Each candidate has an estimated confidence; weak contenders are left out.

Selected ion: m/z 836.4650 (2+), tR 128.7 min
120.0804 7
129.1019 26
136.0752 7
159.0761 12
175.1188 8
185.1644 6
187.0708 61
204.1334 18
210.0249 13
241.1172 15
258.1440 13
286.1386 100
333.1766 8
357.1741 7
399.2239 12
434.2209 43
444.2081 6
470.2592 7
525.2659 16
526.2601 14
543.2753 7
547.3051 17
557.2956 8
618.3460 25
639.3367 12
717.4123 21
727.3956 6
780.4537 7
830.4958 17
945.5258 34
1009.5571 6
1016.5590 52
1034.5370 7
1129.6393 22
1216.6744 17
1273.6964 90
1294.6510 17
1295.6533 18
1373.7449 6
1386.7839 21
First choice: DAVIGSLADIVAITEGK
Match probability: 99%
Close rivals: none
Formula: C73H126N18O26; Theoretical neutral mass: 1670.9091 Da; Error: +3.8 ppm; From protein: Carbamate kinase (arcC, P13982); Position in protein: 279-295; Neutral mass: 1670.915 Da
Ions assigned: 129.10 [y_1-H2O]; 159.08 [a_2]; 187.07 [b_2]; 204.13 [y_2]; 258.14 [a_3]; 286.14 [b_3]; 333.18 [y_3]; 399.22 [b_4]; 434.22 [y_4]; 525.27 [b_6-H2O]; 543.28 [b_6]; 547.31 [y_5]; 618.35 [y_6]; 717.41 [y_7]; 727.40 [b_8]; 830.50 [y_8]; 945.53 [y_9]; 1016.56 [y_10]; 1129.64 [y_11]; 1216.67 [y_12]; 1273.70 [y_13]; 1386.78 [y_14]

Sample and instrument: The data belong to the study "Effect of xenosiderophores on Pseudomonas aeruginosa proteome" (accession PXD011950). Sample organism: Pseudomonas aeruginosa PAO1. Sample details: strain: PAO1; material: cell lysate; medium: iron-starvation medium. Proteolysis: trypsin. Data acquired on Q Exactive.